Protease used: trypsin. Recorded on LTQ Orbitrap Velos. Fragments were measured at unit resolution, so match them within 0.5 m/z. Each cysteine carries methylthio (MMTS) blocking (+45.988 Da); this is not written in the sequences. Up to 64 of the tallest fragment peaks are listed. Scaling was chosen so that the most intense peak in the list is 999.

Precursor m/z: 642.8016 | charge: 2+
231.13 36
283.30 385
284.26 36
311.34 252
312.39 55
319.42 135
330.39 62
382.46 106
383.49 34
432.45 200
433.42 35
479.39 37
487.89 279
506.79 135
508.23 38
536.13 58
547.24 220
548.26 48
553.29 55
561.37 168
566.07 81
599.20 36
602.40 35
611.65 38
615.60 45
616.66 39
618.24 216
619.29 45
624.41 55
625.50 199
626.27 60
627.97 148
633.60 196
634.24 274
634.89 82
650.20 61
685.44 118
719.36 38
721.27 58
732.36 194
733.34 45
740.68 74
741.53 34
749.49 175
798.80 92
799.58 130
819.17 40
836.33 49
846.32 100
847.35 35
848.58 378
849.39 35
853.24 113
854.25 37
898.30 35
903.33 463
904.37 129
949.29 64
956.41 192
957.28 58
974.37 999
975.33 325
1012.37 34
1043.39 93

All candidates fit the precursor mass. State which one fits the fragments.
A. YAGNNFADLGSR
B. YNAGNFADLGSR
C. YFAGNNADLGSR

C
Matches (b and y ions) = 7 for A, 7 for B and 14 for C.

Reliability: 0.99
Peak assignments:
  283.30 a2
  311.34 b2
  432.45 y4
  433.42 y4 isotope
  487.89 y10 2+
  536.13 b5-NH3
  547.24 y5
  548.26 y5 isotope
  553.29 b5
  561.37 y11 2+
  618.24 y6
  619.29 y6 isotope
  633.60 p-H2O 2+
  650.20 b6-NH3
  721.27 b7-NH3
  732.36 y7
  733.34 y7 isotope
  836.33 b8-NH3
  846.32 y8
  847.35 y8 isotope
  853.24 b8
  854.25 b8 isotope
  903.33 y9
  904.37 y9 isotope
  949.29 b9-NH3
  956.41 y10-H2O
  957.28 y10-H2O isotope
  974.37 y10
  975.33 y10 isotope